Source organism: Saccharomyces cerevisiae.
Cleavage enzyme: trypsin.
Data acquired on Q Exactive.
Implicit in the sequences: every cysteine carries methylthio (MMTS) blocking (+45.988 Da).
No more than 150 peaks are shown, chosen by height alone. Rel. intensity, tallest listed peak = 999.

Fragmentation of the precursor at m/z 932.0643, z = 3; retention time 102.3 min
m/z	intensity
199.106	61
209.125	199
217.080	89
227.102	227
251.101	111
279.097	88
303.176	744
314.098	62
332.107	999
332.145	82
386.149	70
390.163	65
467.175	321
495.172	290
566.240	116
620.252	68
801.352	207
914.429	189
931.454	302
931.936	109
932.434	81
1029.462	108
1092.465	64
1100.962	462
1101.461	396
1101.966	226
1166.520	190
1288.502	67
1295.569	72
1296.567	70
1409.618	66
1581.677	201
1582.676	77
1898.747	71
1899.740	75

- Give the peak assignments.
  b3	332.107
y2	303.176
y18 2+	1100.962
y18 2+ isotope	1101.461
a4	467.175
b4	495.172
int PE	227.102
y18 2+ 2nd isotope	1101.966
y6	801.352
y13	1581.677
y9	1166.520
y7	914.429
int DY-CO	251.101
y8	1029.462
b2	217.080
int DY	279.097
int TET	332.145
y13 isotope	1582.676
y10	1295.569
y10 isotope	1296.567
int PEYTE	620.252
y11	1409.618
int PEY	390.163
y18-NH3 2+	1092.465
b3-H2O	314.098
int PE-CO	199.106

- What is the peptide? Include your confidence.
  TDDYVPEYTETANEHDLGYYDQR
Chance of being right: 99%